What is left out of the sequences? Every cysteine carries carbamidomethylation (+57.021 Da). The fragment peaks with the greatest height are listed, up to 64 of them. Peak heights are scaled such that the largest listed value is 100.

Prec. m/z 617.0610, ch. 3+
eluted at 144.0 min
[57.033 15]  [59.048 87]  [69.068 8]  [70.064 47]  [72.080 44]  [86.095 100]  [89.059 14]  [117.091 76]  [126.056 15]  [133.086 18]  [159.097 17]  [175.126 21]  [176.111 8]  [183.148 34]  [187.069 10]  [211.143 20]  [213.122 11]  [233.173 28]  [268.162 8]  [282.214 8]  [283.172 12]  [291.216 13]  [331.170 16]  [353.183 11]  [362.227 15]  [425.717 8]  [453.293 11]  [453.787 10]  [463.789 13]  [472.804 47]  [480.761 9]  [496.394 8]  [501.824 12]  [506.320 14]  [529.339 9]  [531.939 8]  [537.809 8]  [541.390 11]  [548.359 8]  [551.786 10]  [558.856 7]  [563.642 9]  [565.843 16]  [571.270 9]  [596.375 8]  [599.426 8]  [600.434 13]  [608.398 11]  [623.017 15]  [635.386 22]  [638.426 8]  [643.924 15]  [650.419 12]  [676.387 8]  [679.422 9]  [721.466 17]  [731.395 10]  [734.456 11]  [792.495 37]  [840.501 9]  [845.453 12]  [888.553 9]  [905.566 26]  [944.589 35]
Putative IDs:
1) LPVALVGAALPLVSLLFR, probability 90%
Mods: none
Precursor error: +0.6 ppm
Backbone bonds with an ion: 8 of 17
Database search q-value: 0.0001
Species: Haloferax mediterranei
Fragment assignments:
[57.033 15] [none]  [59.048 87] [none]  [69.068 8] [none]  [70.064 47] [imm(P)]  [72.080 44] [imm(V)]  [86.095 100] [imm(L/I)]  [89.059 14] [none]  [117.091 76] [none]  [126.056 15] [none]  [133.086 18] [none]  [159.097 17] [none]  [175.126 21] [none]  [176.111 8] [none]  [183.148 34] [a(2)+]  [187.069 10] [none]  [211.143 20] [b(2)+]  [213.122 11] [none]  [233.173 28] [none]  [268.162 8] [internal PVA]  [282.214 8] [a(3)+]  [283.172 12] [none]  [291.216 13] [none]  [331.170 16] [none]  [353.183 11] [none]  [362.227 15] [none]  [425.717 8] [none]  [453.293 11] [none]  [453.787 10] [none]  [463.789 13] [y(8)-H2O++]  [472.804 47] [y(8)++]  [480.761 9] [none]  [496.394 8] [none]  [501.824 12] [none]  [506.320 14] [none]  [529.339 9] [y(9)++]  [531.939 8] [none]  [537.809 8] [none]  [541.390 11] [none]  [548.359 8] [y(4)+]  [551.786 10] [none]  [558.856 7] [none]  [563.642 9] [none]  [565.843 16] [none]  [571.270 9] [none]  [596.375 8] [none]  [599.426 8] [none]  [600.434 13] [none]  [608.398 11] [none]  [623.017 15] [none]  [635.386 22] [y(5)+]  [638.426 8] [none]  [643.924 15] [none]  [650.419 12] [b(7)+]  [676.387 8] [none]  [679.422 9] [none]  [721.466 17] [b(8)+]  [731.395 10] [none]  [734.456 11] [y(6)+]  [792.495 37] [b(9)+]  [840.501 9] [none]  [845.453 12] [none]  [888.553 9] [none]  [905.566 26] [b(10)+]  [944.589 35] [y(8)+]

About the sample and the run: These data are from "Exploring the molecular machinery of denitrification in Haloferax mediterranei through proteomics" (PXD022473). The sample was obtained from Haloferax mediterranei ATCC 33500. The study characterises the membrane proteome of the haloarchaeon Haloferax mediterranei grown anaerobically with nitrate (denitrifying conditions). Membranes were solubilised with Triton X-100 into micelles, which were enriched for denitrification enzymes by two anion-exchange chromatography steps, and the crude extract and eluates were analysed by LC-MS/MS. The sample: strain: R-4 (ATCC 33500); material: membrane fraction (detergent micelles); genotype: wild type; treatment: anaerobic with 50 mM nitrate (denitrifying); time: 6 days anaerobic incubation; medium: 20% salt water with 0.5% yeast extract; extract: Triton X-100 solubilised membrane proteins; method: reversed-phase peptide LC, positive ESI QTOF, Auto MS/MS. Protease for the digest: trypsin. The peptide ions were fragmented by CID.